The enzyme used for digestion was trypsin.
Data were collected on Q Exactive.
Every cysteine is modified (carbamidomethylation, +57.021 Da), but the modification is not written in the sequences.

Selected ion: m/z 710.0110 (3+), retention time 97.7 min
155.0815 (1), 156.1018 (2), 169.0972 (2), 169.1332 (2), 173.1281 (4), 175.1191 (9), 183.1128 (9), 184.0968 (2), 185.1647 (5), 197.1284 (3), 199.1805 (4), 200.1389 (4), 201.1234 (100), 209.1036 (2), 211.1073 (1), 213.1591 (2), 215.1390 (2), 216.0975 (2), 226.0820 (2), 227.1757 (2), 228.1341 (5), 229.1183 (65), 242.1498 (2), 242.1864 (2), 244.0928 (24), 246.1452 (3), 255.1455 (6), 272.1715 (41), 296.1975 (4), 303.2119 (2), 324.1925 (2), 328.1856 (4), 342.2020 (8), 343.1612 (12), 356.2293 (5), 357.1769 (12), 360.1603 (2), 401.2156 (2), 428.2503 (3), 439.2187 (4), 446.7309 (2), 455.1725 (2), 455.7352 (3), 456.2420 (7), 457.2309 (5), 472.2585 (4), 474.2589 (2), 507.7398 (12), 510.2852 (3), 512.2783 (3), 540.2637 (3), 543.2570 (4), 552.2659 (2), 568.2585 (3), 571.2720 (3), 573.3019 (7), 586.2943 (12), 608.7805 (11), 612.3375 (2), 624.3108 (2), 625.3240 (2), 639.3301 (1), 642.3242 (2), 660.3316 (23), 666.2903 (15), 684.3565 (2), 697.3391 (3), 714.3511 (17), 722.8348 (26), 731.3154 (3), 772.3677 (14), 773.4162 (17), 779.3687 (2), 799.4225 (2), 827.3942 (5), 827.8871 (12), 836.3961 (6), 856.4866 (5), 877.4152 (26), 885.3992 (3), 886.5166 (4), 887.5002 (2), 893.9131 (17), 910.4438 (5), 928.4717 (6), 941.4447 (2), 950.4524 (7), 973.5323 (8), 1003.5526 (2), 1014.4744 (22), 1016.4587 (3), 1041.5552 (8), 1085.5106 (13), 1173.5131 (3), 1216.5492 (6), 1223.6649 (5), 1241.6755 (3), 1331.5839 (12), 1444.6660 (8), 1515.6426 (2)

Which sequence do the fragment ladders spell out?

The 3+ precursor ion, m/z 710.0110, has neutral mass 2127.011 Da.

Starting from water plus a proton (19.018), the y series reads from the C-terminus:
y1 175.1191: +156.1013 = R
y2 272.1715: +97.0524 = P
y3 401.2156: +129.0441 = E
y5 586.2943: +185.0787 = perhaps A + N, or G + Q (order unknown)
y6 714.3511: +128.0568 = Q
y7 877.4152: +163.0641 = Y
y8 1014.4744: +137.0592 = H
y9 1085.5106: +71.0362 = A
y10 1216.5492: +131.0386 = M
y11 1331.5839: +115.0347 = D
y12 1444.6660: +113.0821 = L/I
Gap between the last y ion and the whole peptide (MH+): 683.35 = a gap, left open

For the b series, read from the N-terminus and start from a proton (1.007):
b2 229.1183: +228.1110 = perhaps D + L/I, or E + V, or M + P (order unknown)
b3 342.2020: +113.0837 = L/I
b4 457.2309: +115.0289 = D
b6 684.3565: +227.1256 = perhaps A + R, or L/I + N, or Q + V (order unknown)

What the steps support is [gap 228.1110]LD[gap 227.1256]LDMAHYQ[gap 185.0787]EPR; they leave the rest open. Each L may be isoleucine.

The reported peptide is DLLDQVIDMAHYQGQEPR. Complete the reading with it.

228.1110 = DL (calculated 228.111)
227.1256 = QV (calculated 227.127)
185.0787 = GQ (calculated 185.080)
Whole peptide: calculated 2127.006 Da, measured 2127.011.

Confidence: confident
Fragment matches:
mz,ion
175.1191,y1
185.1647,int. VI-CO
199.1805,int. LL-CO
200.1389,int. QV-CO
201.1234,a2
209.1036,int. AH
211.1073,b2-H2O
213.1591,int. VI
216.0975,int. DQ-CO
227.1757,int. LL
228.1341,int. QV
229.1183,b2
244.0928,int. DQ
255.1455,y2-NH3
272.1715,y2
324.1925,b3-H2O
328.1856,int. VID
342.2020,b3
343.1612,int. DQV
357.1769,int. LDQ
360.1603,int. IDM
401.2156,y3
455.1725,int. DMAH
456.2420,int. LDQV
457.2309,b4
507.7398,y8²⁺
543.2570,y9²⁺
568.2585,b5-NH3
586.2943,y5
608.7805,y10²⁺
666.2903,y11²⁺
684.3565,b6
714.3511,y6
722.8348,y12²⁺
772.3677,y13²⁺
827.3942,y14-H2O²⁺
827.8871,y14-NH3²⁺
836.3961,y14²⁺
877.4152,y7
885.3992,y15-NH3²⁺
893.9131,y15²⁺
941.4447,y16-H2O²⁺
950.4524,y16²⁺
1014.4744,y8
1085.5106,y9
1216.5492,y10
1331.5839,y11
1444.6660,y12